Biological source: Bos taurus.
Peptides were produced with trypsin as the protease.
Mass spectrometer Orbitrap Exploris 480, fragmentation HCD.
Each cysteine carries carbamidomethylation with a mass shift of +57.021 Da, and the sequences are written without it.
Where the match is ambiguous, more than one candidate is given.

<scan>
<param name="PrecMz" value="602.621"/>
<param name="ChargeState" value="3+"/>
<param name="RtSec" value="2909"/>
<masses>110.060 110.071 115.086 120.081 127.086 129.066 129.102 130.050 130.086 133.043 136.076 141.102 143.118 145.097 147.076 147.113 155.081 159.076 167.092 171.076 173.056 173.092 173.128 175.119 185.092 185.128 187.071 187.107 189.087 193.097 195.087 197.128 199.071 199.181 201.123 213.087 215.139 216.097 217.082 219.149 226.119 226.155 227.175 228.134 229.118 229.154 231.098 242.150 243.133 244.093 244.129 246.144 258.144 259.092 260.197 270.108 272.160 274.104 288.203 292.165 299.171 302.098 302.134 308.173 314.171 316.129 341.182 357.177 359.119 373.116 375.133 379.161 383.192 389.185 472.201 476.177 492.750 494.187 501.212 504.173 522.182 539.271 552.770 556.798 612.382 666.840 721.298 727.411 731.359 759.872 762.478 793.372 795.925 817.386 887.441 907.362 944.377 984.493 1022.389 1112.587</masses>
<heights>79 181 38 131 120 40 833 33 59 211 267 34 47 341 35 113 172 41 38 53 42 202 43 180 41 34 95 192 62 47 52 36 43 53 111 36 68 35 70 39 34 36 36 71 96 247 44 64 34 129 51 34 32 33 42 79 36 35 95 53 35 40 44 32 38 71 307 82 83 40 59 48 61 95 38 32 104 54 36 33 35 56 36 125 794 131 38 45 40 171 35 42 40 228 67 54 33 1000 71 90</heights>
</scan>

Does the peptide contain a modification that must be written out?
Negative.

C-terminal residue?
Residue: arginine (R).

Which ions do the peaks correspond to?
175.119 is y1, 288.203 is y2, 612.382 is y5, 727.411 is y6, 887.441 is y7, 984.493 is y8, 492.750 is y8++, 1112.587 is y9, 556.798 is y9++, 666.840 is y11++, 731.359 is y12++, 759.872 is y13++, 817.386 is y14++, 173.092 is b2, 155.081 is b2-H2O, 270.108 is b3-H2O, 145.097 is a2, 159.076 is internal GE-CO, 173.056 is internal DG, 185.092 is internal DP-CO, 187.071 is internal GE, 189.087 is internal TD-CO, 199.071 is internal TD-H2O, 213.087 is internal DP, 217.082 is internal TD, 226.119 is internal PQ, 226.155 is internal KP, 228.134 is internal QV, 244.093 is internal GEG, 274.104 is internal TDG, 292.165 is internal YK, 302.098 is internal DGE, 359.119 is internal DGEG, 373.116 is internal PCD, 501.212 is internal KPCD, 133.043 is imm. C(cam), 136.076 is imm. Y

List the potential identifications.
ATDGEGYKPCDPQVIR
P(correct): 0.99

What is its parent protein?
Spectrin beta chain (SPTBN1, A0A3Q1MXU7), residues 595 to 610.

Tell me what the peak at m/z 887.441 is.
m/z 887.441, ion y7, the last 7 residues (CDPQVIR), charge 1+.

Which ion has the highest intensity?
m/z 984.493 represents y8, namely the last 8 residues (PCDPQVIR), charge 1+.

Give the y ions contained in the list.
y1, y2, y5, y6, y7, y8, y9, y11, y12, y13 and y14.